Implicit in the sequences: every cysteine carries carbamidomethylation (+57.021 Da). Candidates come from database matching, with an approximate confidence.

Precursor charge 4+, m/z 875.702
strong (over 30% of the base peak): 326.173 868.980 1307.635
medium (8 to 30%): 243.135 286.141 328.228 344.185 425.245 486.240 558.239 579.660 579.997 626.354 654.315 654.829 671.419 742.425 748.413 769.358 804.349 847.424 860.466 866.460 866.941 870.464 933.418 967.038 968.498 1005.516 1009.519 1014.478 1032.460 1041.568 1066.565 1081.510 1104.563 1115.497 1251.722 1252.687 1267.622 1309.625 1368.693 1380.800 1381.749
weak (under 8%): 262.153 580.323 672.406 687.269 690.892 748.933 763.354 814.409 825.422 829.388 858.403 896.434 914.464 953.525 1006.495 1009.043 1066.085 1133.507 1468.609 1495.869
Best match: EEGPYEVEVTYDGVPVPGSPFPLEAVAPTK[Methyl]PSK
Probability correct: 35%
Other contenders: none close
Precursor neutral mass: 3498.779 Da
Fragment matches: y6 671.42, y12 1251.72, y14 1495.87, y17^2 868.98, y17^3 579.66, y19^2 967.04, b7 804.35, b9 1032.46, b10 1133.51, b13 1468.61, y13-18 1380.80, y13-17 1381.75, y13-18^2 690.89, y17-17^2 860.47, b6-18 687.27, b10-18 1115.50, internal PGSPF 486.24, y17^3 isotope 580.00

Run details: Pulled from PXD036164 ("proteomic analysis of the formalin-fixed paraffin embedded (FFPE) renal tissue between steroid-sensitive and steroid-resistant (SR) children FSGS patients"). The sample derives from Homo sapiens. Sample conditions: material: kidney biopsy, formalin-fixed paraffin-embedded; clinical group: focal segmental glomerulosclerosis (children). Digested with trypsin. Fragmentation: HCD; instrument: Q Exactive HF.